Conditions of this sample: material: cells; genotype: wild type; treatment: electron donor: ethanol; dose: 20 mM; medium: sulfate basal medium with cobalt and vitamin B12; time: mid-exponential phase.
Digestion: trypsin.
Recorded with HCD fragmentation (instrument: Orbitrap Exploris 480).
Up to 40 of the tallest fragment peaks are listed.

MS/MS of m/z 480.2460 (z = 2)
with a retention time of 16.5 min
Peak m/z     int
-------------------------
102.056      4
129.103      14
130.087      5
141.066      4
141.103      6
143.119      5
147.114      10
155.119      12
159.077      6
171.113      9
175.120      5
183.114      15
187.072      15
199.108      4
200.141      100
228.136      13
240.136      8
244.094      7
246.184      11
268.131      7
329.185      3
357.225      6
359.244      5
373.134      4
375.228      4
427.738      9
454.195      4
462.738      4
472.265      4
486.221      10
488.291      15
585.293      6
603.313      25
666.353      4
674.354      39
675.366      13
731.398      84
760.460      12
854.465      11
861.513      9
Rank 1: EGVADELAR (99%)
Modifications: none
Chemical formula: C39H66N12O16
Mass error: +5.7 ppm
Intensity explained: 27%
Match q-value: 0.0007
Neutral mass: 958.477 Da
Order not shown by the fragments: E1-G2, L7-A8
Ions assigned: a1+ = 102.06 | a2+ = 159.08 | y1+ = 175.12 | b2+ = 187.07 | internal-GVA = 228.14 | b3-H2O+ = 268.13 | y3+ = 359.24 | b5-H2O+ = 454.20 | y4+ = 488.29 | y5-H2O+ = 585.29 | y5+ = 603.31 | y6+ = 674.35